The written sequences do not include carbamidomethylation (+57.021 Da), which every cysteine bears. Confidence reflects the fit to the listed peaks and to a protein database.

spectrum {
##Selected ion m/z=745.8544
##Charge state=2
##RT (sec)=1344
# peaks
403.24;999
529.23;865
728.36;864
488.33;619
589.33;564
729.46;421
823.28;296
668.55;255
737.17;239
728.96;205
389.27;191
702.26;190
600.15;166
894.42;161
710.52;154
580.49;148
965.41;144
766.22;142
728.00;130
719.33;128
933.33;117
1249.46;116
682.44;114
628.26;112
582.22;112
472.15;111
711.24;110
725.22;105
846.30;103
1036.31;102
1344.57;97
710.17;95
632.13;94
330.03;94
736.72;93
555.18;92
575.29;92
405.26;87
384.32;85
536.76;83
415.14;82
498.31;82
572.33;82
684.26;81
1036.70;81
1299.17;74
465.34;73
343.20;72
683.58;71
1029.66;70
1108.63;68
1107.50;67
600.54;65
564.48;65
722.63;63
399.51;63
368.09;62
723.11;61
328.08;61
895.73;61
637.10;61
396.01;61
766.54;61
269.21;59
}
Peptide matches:
  LQAAAAAAGSSSDQDK (confident)
Elemental formula: C59H99N19O26 | Theoretical neutral mass: 1489.7009 Da | Mass error: -4.4 ppm | Bond coverage: 8 of 15 | Protein: Transmembrane protein (AB1Y20_002875, A0AB34JCW0) | Protein's organism: Prymnesium parvum | Observed mass: 1489.694 Da | Residues the ladder does not order: L1-Q2, S10-D15
Peaks accounted for: 384.32 = b4 | 403.24 = y8-H2O 2+ | 498.31 = a6 | 575.29 = y5-NH3 | 725.22 = b9 | 736.72 = parent-H2O 2+ | 766.22 = y7 | 823.28 = y8 | 894.42 = y9 | 965.41 = y10 | 1036.31 = y11 | 1107.50 = y12 | 1249.46 = y14 | 1344.57 = b15

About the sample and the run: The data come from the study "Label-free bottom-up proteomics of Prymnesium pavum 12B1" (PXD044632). The sample under study is from Prymnesium parvum. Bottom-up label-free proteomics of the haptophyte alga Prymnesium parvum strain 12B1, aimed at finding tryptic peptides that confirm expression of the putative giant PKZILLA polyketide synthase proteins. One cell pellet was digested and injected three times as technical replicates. Sample details: strain: 12B1; material: lyophilized cell pellet; extract: tryptic peptides (urea/SDS lysate). Peptides were generated by digestion with trypsin. Run on Orbitrap Fusion, fragmented with CID. The fragment scans are low resolution (about ±0.5 m/z).